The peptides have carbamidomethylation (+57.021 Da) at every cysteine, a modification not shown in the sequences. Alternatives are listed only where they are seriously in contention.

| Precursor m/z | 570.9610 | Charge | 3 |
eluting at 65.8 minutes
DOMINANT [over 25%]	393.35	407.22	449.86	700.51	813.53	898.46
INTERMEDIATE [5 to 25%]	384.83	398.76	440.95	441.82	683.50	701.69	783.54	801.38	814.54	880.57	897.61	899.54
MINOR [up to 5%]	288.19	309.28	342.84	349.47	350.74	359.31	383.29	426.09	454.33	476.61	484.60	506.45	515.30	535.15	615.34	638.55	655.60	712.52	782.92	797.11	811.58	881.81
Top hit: TYHINAIPTFQMFK 0.99
Chemical formula: C81H119N19O20S
Precursor mass error: +0.7 ppm
Source protein: Thioredoxin domain-containing protein 8 (TXNDC8, A0A8D0J108)
Residues: 68-81
Order not shown by the fragments: T1-H3, N5-I7, T9-F13
Interpreted peaks: b7^2+ or y3-H2O (407.22); y7-H2O^2+ (440.95); y7^2+ (449.86); b4 (515.30); y11^2+ (655.60); y5 or b6 (700.51); b13^2+ (782.92); y6 (801.38); b7 (813.53); b7 M+1 (814.54); y7-H2O (880.57); y7 (898.46); y7 M+1 (899.54)

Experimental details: Source organism: Sus scrofa domesticus. The sample: strain: Pietrain; material: epididymal spermatozoa; health: mature fertile; fraction: gel band 18; extract: SDS extraction, SDS-PAGE in-gel tryptic digest. The proteins had been digested by trypsin. The fragmentation method was CID, and the measurements were made on LTQ Orbitrap Velos. Low-resolution MS/MS; allow 0.5 m/z on fragment masses.